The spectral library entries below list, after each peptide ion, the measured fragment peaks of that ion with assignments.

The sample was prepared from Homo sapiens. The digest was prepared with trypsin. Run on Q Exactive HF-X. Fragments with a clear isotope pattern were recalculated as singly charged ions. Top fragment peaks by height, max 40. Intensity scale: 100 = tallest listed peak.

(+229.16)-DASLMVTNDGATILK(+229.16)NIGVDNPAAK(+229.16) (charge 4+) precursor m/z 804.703
104.0531 | 11 "imm(M)"; 110.0715 | 12; 120.0811 | 13; 136.0761 | 8; 173.1501 | 6; 175.1195 | 6; 230.0779 | 7 "internal ND"; 230.1710 | 86 "intact tag";
248.1816 | 7; 331.1258 | 8 "internal TND"; 376.2769 | 37 "y1"; 386.2610 | 6; 393.2349 | 16; 447.3142 | 31 "y2"; 503.2678 | 13 "b3"; 506.3193 | 12;
518.3517 | 19 "y3"; 585.3943 | 5 "internal LK(+229.16)N"; 588.3574 | 6 "a4"; 593.3516 | 9; 615.4047 | 55 "y4"; 616.3525 | 39 "b4"; 695.3942 | 10; 715.4331 | 14;
729.4480 | 11 "y5"; 747.3934 | 62 "b5"; 844.4755 | 6 "y6"; 846.4619 | 33 "b6"; 872.5631 | 11; 947.5098 | 12 "b7"; 1000.5648 | 7 "y8"; 1176.5797 | 7 "b9";
1258.7084 | 11; 1584.9528 | 6 "y11"; 1698.0399 | 9 "y12"; 1912.1689 | 8 "y14"; 1959.2522 | 11; 3042.8130 | 6; 3059.8296 | 56; 3216.9502 | 100
Confidence: near certain